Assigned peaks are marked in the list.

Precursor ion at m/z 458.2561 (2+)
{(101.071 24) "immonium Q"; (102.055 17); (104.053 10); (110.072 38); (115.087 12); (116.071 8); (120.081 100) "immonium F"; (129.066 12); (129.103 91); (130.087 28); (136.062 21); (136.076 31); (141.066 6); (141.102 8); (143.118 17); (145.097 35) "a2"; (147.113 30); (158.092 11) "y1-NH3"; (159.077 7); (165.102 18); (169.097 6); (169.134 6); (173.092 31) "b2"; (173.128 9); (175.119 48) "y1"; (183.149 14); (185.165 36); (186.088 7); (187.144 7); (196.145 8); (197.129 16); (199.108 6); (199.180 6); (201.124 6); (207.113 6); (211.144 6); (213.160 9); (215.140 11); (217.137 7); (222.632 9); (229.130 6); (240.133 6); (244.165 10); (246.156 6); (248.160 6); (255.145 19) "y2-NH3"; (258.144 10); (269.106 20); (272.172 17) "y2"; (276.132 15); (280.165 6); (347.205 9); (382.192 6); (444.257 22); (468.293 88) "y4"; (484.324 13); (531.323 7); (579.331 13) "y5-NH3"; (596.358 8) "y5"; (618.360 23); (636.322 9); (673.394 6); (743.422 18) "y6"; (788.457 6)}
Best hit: TAFQPVPR
Estimated confidence: almost certain, 99%
Modifications: none
Formula: C42H66N12O11
Monoisotopic mass: 914.4974 Da
Error: +0.3 ppm
Intensity explained: 37%
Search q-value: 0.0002
From protein: Iroquois-class homeodomain protein IRX-3 (IRX3, P78415)
Observed mass: 914.498 Da
Residues the ladder does not order: T1-A2, P5-V6

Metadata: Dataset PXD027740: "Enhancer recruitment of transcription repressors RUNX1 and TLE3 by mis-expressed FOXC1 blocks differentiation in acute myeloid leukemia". The sample was taken from Homo sapiens. Conditions of this sample: strain: Fujioka; material: cultured cells, crosslinked nuclear lysate; clinical group: acute myeloid leukemia; treatment: FOXC1 antibody pull-down; extract: RIME immunoprecipitate. The proteins had been digested by trypsin. Mass spectrometer Q Exactive, fragmentation HCD.